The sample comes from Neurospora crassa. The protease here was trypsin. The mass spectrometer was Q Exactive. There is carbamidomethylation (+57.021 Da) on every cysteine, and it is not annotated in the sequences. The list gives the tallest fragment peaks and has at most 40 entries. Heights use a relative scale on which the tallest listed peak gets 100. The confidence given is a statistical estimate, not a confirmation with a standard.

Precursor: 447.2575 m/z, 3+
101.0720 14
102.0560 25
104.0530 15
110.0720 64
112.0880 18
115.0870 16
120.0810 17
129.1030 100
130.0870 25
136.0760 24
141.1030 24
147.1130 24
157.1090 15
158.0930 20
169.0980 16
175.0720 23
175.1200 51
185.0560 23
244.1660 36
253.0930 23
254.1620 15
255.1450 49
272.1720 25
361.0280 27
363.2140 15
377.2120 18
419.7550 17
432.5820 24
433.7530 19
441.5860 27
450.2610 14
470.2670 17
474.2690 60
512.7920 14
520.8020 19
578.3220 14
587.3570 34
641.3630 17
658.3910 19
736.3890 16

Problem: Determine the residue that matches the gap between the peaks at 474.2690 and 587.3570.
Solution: The two peaks differ by 113.0880; this matches leucine or isoleucine (L/I), residue mass 113.0841.

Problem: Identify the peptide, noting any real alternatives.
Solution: RRPGQSAITTPR 0.99

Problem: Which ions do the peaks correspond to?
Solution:
474.2690 y4
175.1200 y1
255.1450 y2-17
587.3570 y5
441.5860 prec-17^3+
272.1720 y2
158.0930 y1-17
658.3910 y6
433.7530 b8^2+
112.0880 imm(R-17)
377.2120 b7^2+
641.3630 y6-17
736.3890 b7-17
157.1090 b2^2+
254.1620 y2-18
101.0720 imm(Q)
578.3220 b5-17
450.2610 b4-17